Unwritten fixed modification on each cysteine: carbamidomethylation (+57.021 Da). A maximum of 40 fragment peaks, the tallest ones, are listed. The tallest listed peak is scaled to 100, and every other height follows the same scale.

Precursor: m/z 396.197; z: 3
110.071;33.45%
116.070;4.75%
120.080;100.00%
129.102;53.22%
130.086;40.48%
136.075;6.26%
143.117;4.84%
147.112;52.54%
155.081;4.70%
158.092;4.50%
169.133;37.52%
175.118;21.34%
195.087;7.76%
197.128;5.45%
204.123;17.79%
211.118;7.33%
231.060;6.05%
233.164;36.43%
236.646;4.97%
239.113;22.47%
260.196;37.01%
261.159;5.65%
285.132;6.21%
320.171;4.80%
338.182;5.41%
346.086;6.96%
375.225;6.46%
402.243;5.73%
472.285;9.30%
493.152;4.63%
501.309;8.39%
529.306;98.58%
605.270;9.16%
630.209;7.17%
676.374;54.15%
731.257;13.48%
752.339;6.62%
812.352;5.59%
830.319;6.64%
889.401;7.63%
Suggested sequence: PVTHFDDDLK
P(correct): 99%
Mods: none
Chemical formula: C53H79N13O18
Monoisotopic mass: 1185.5666 Da
Cleavages seen: 7 of 9
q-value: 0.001
Precursor neutral mass: 1185.569 Da
Order not fixed by the main ion series: P1-V2
Explained peaks: 110.071 [imm(H)]; 120.080 [imm(F)]; 129.102 [y(1)-H2O]; 130.086 [y(1)-NH3]; 147.112 [y(1)]; 169.133 [a(2)]; 197.128 [b(2)]; 211.118 [int(TH-CO)]; 231.060 [int(DD)]; 239.113 [int(TH)]; 260.196 [y(2)]; 285.132 [int(HF)]; 320.171 [int(VTH-H2O)]; 338.182 [int(VTH)]; 346.086 [int(DDD)]; 375.225 [y(3)]; 493.152 [int(FDDD)]; 605.270 [y(5)]; 752.339 [y(6)]; 812.352 [b(7)]; 889.401 [y(7)]

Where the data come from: The protease here was trypsin. The mass spectrometer used for acquisition was Q Exactive. The software merged each recognised isotope cluster into one peak at charge 1.